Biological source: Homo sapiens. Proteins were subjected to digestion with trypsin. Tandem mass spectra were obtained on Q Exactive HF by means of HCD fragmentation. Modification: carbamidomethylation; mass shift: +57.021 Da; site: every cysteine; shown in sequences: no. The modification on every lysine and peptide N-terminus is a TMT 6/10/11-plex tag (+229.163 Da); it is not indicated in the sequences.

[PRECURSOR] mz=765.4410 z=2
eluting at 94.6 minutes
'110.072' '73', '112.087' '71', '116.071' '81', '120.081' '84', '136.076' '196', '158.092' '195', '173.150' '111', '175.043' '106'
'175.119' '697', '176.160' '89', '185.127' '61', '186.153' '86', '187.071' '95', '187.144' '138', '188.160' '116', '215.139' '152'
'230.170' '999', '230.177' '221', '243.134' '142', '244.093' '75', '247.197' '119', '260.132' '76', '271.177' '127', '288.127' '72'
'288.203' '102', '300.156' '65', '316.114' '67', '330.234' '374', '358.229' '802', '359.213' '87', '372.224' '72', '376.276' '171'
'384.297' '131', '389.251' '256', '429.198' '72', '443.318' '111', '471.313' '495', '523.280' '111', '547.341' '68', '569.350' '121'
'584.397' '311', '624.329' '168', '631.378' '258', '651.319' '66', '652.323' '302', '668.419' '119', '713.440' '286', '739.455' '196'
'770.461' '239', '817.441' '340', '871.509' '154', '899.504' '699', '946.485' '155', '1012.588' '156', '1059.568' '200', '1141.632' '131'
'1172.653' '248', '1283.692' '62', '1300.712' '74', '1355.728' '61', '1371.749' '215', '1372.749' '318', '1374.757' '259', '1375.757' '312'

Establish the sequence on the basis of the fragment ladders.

For precursor m/z 765.4410 and charge 2+: neutral mass 1528.867 Da.

y-ion series, C-terminus onward, starting at 19.018 (water plus a proton):
y1 175.119: +156.101 = R
y2 288.203: +113.084 = L/I
y3 389.251: +101.048 = T
y5 631.378: +242.127 = a gap (could be E + L/I, in either order)
y 817.441: +186.063 = a gap (could be W, or A + D, or E + G, in either order)
y 946.485: +129.044 = E
y 1059.568: +113.083 = L/I
y 1172.653: +113.085 = L/I
From the final y ion to the full peptide (MH+): 357.22 = Q with the terminal +229.16

b fragments, read from the N-terminus, starting with one proton (1.007):
b1 358.229: +357.222 = Q with the terminal +229.16
b2 471.313: +113.084 = L/I
b3 584.397: +113.084 = L/I
b4 713.440: +129.043 = E
b5 770.461: +57.021 = G
b6 899.504: +129.043 = E
b7 1012.588: +113.084 = L/I
b8 1141.632: +129.044 = E
From the last b ion to the whole peptide (MH+, less water): 370.23 = an unresolved gap

Peptide match QLLEGELETLR; calc. mass 1528.866 Da. The steps do not tell L from I, so the letters chosen there are not shown by the ladders.

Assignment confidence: 0.99
Fragment assignments:
  175.119 y1
  288.203 y2
  389.251 y3
  631.378 y5
  817.441 y7
  946.485 y8
  1059.568 y9
  1172.653 y10
  358.229 b1
  471.313 b2
  584.397 b3
  713.440 b4
  770.461 b5
  899.504 b6
  1012.588 b7
  1141.632 b8
  158.092 y1-NH3
  271.177 y2-NH3
  372.224 y3-NH3
  330.234 a1
  443.318 a2
  871.509 a6
  187.071 int EG
  187.144 int TL-CO
  215.139 int TL
  243.134 int LE
  300.156 int LEG
  316.114 int EGE
  429.198 int LEGE
  112.087 immonium R-NH3
  230.170 whole tag